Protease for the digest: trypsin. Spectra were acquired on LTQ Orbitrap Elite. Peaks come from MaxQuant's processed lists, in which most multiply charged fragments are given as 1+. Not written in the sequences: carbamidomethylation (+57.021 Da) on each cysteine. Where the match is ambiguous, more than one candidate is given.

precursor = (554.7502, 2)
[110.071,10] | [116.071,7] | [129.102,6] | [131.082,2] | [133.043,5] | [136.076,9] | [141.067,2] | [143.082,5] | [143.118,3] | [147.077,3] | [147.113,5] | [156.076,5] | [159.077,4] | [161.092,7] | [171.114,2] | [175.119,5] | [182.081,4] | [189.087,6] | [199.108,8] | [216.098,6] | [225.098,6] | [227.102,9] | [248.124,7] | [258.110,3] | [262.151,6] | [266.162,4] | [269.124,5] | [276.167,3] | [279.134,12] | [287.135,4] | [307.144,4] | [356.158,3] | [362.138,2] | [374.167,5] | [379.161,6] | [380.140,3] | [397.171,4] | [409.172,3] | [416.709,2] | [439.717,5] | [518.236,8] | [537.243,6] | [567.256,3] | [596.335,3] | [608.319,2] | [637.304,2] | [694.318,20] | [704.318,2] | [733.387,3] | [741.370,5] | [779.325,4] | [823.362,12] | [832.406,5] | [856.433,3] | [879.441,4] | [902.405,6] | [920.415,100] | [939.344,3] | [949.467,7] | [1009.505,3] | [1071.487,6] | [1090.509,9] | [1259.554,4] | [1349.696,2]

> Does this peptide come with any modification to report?
Modifications to report: none.

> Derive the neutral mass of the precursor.
Evaluating 2 × (m/z − 1.00728) gives 1107.486 Da.

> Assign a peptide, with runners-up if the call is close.
#1 STPEGTSAACK, 0.99

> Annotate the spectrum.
{"y9": 920.415, "y7": 694.318, "y8": 823.362, "int(PE)": 227.102, "y5-18": 518.236, "int(TP)": 199.108, "a2": 161.092, "y1-18": 129.102, "y9-18": 902.405, "b2": 189.087, "imm(C(cam))": 133.043, "int(AA)": 143.082, "y1": 147.113, "b4-18": 397.171, "int(GT)": 159.077, "y2": 307.144, "int(TP-28)": 171.114, "int(GT-28)": 131.082, "int(GT-18)": 141.067, "y6": 637.304}

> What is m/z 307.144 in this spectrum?
The peak at m/z 307.144 is the ion y2, which here means the last 2 residues (CK), charge 1+.

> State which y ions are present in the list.
y1, y2, y6, y7, y8 and y9.

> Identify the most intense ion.
The annotation at m/z 920.415 is y9, which stands for the last 9 residues (PEGTSAACK), charge 1+.